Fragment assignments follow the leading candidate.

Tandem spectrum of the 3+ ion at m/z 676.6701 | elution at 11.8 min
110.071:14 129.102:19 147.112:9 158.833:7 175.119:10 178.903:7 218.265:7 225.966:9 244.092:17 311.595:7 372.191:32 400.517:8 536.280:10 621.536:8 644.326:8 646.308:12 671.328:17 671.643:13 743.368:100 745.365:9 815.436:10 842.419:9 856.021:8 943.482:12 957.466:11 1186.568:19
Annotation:
- y6, 743.368
- y6²⁺, 372.191
- b10, 1186.568
- internal QD, 244.092
- b8, 943.482
- y5, 646.308
- y8, 957.466
- y1, 175.119
- b7, 815.436
- b9²⁺, 536.280
Top hit: KLSQQETQQDVPDDQLR, 90%
Mods: none
Calculated mass: 2026.9920 Da
Backbone bonds with an ion: 7 of 16
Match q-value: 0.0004

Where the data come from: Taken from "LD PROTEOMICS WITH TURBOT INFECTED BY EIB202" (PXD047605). The specimen is from Scophthalmus maximus. The protease here was trypsin. Which instrument and fragmentation? Q Exactive HF and HCD.